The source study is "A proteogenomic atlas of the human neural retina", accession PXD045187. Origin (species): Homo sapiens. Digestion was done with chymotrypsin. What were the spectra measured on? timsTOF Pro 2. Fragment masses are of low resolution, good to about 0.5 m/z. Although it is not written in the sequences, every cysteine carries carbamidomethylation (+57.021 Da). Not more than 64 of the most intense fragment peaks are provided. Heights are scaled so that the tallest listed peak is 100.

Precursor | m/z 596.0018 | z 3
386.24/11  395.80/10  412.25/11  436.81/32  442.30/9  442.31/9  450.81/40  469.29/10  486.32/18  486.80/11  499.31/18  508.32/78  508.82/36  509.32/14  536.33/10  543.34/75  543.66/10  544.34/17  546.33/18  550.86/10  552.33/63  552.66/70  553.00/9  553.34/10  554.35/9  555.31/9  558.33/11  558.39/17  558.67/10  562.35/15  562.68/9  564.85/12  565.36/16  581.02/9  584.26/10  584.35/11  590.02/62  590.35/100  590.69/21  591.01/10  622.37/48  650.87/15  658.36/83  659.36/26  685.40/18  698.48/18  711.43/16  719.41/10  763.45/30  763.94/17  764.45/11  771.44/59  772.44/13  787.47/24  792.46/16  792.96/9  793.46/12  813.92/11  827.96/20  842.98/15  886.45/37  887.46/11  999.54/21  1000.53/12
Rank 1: TTKKVTQLDLDGPKEL
Est. probability: 0.99
Alternative assignments: -
Calculated mass: 1784.9884 Da; Matched intensity: 55%; Bonds covered: 11 of 15; Protein match: 28 kDa heat- and acid-stable phosphoprotein (PDAP1, Q13442); Protein positions: 92-107; Organism: Homo sapiens; Observed mass: 1784.984 Da; Order taken from the database: K3-V5, T6-Q7, P13-K14
Peak labels:
386.24/11(unknown)  395.80/10(unknown)  412.25/11(unknown)  436.81/32(unknown)  442.30/9(unknown)  442.31/9(unknown)  450.81/40(b(8)++)  469.29/10(y(4)-NH3+)  486.32/18(y(4)+)  486.80/11(unknown)  499.31/18(unknown)  508.32/78(b(9)++)  508.82/36(unknown)  509.32/14(unknown)  536.33/10(unknown)  543.34/75(y(5)+)  543.66/10(unknown)  544.34/17(unknown)  546.33/18(unknown)  550.86/10(unknown)  552.33/63(unknown)  552.66/70(b(15)+++)  553.00/9(unknown)  553.34/10(unknown)  554.35/9(unknown)  555.31/9(unknown)  558.33/11(unknown)  558.39/17(b(5)+)  558.67/10(unknown)  562.35/15(unknown)  562.68/9(unknown)  564.85/12(unknown)  565.36/16(unknown)  581.02/9(unknown)  584.26/10(unknown)  584.35/11(unknown)  590.02/62(unknown)  590.35/100(precursor-H2O+++)  590.69/21(unknown)  591.01/10(unknown)  622.37/48(b(11)++)  650.87/15(b(12)++)  658.36/83(y(6)+)  659.36/26(unknown)  685.40/18(unknown)  698.48/18(unknown)  711.43/16(unknown)  719.41/10(unknown)  763.45/30(b(14)++)  763.94/17(unknown)  764.45/11(unknown)  771.44/59(y(7)+)  772.44/13(y(7)+ isotope)  787.47/24(b(7)+)  792.46/16(y(14)++)  792.96/9(unknown)  793.46/12(unknown)  813.92/11(unknown)  827.96/20(b(15)++)  842.98/15(y(15)++)  886.45/37(y(8)+)  887.46/11(y(8)+ isotope)  999.54/21(y(9)+)  1000.53/12(y(9)+ isotope)